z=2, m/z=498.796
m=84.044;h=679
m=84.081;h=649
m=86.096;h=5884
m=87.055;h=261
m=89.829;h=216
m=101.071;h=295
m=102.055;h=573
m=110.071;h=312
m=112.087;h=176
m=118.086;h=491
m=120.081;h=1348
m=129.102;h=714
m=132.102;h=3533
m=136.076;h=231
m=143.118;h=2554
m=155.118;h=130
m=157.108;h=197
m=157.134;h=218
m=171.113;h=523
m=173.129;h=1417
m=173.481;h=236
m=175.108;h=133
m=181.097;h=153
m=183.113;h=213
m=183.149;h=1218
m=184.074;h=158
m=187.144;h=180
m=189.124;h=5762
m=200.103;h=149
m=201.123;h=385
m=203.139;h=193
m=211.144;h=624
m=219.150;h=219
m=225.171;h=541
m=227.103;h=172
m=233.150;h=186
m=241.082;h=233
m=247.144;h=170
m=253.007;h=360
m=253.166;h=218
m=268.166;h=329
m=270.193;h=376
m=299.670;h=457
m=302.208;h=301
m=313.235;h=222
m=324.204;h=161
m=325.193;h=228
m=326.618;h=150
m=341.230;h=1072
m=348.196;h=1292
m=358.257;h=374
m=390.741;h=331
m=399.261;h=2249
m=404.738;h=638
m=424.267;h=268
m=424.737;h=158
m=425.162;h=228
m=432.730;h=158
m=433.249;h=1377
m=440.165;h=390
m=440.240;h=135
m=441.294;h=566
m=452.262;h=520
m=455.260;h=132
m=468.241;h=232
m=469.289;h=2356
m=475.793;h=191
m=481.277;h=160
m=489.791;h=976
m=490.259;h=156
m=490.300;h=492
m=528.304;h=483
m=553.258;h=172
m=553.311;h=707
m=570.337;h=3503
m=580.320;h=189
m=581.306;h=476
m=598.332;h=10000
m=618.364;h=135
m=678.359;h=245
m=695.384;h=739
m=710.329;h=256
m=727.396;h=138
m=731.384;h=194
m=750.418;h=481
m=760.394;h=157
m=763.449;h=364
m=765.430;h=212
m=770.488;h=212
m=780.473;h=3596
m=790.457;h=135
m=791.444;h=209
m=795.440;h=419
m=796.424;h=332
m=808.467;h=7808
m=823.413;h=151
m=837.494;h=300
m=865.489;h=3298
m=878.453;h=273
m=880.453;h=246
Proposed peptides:
1. RLAQEPLGL | 99%
Modifications: none | Elemental formula: C44H77N13O13 | Monoisotopic mass: 995.5764 Da | Bond coverage: 7 of 8 | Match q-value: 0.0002 | Protein match: Ribosome biogenesis protein NOP53 (NOP53, Q9NZM5) | Order not shown by the fragments: R1-L2
Explained peaks: 132.102 -> y1 | 189.124 -> y2 | 302.208 -> y3 | 399.261 -> y4 | 528.304 -> y5 | 727.396 -> y7 | 270.193 -> b2 | 341.230 -> b3 | 469.289 -> b4 | 598.332 -> b5 | 299.670 -> b5(2+) | 695.384 -> b6 | 348.196 -> b6(2+) | 808.467 -> b7 | 404.738 -> b7(2+) | 865.489 -> b8 | 433.249 -> b8(2+) | 171.113 -> y2-H2O | 253.166 -> b2-NH3 | 324.204 -> b3-NH3 | 452.262 -> b4-NH3 | 580.320 -> b5-H2O | 581.306 -> b5-NH3 | 678.359 -> b6-NH3 | 790.457 -> b7-H2O | 791.444 -> b7-NH3 | 424.737 -> b8-NH3(2+) | 313.235 -> a3 | 441.294 -> a4 | 570.337 -> a5 | 780.473 -> a7 | 837.494 -> a8 | 489.791 -> p-H2O(2+) | 183.149 -> int PL-CO | 200.103 -> int AQ | 211.144 -> int PL | 227.103 -> int EP | 268.166 -> int PLG | 84.044 -> E-H2O immonium | 86.096 -> L/I immonium | 101.071 -> Q immonium | 102.055 -> E immonium | 112.087 -> R-NH3 immonium

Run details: Origin (species): Homo sapiens. Conditions of this sample: run type: fraction series; strain: SK-N-MC expressing HLA-A*02:01; material: cells; health: Ewing sarcoma; treatment: interferon gamma; dose: 100 IU/mL; time: 24 h; extract: HLA class I peptides (bb7.2 immunoprecipitation); fraction: 1. No protease step here; the peptides were measured undigested. These are HCD spectra acquired on Orbitrap Fusion.